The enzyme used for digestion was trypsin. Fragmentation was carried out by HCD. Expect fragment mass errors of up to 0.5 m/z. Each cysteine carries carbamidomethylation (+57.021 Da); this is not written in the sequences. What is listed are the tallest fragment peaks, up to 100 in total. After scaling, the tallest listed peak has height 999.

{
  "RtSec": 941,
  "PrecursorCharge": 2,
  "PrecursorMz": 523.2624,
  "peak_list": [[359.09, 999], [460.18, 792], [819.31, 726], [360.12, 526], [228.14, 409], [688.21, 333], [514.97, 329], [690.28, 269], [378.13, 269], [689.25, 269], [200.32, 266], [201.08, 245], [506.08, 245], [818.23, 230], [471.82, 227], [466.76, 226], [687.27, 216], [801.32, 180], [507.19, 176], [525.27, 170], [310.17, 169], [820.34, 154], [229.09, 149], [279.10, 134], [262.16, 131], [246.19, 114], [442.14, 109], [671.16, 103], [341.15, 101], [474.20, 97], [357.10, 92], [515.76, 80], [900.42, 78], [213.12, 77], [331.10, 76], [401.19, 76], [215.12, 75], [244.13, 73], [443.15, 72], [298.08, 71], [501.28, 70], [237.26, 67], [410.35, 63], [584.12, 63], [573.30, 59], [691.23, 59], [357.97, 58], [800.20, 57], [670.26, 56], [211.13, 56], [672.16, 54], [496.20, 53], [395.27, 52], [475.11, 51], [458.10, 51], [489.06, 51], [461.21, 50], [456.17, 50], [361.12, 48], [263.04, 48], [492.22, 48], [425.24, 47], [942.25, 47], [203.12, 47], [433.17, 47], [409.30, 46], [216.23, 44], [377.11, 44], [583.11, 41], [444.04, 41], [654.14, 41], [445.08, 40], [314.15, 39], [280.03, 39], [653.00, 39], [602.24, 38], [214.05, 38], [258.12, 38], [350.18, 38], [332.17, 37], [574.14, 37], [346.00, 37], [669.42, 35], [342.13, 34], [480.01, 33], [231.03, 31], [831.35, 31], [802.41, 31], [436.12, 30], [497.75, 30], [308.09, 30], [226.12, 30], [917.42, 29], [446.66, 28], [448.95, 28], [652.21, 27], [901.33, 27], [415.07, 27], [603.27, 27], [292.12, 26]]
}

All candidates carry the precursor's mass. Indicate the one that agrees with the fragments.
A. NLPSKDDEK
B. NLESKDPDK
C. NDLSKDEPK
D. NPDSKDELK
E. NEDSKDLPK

Option B.

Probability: 99%
Peak assignments: 262.16 -> y2, 359.09 -> y3, 474.20 -> y4, 602.24 -> y5, 818.23 -> y7, 228.14 -> b2, 357.10 -> b3, 687.27 -> b6, 341.15 -> y3-H2O, 456.17 -> y4-H2O, 801.32 -> y7-NH3, 211.13 -> b2-NH3, 670.26 -> b6-NH3, 802.41 -> y7-NH3 13C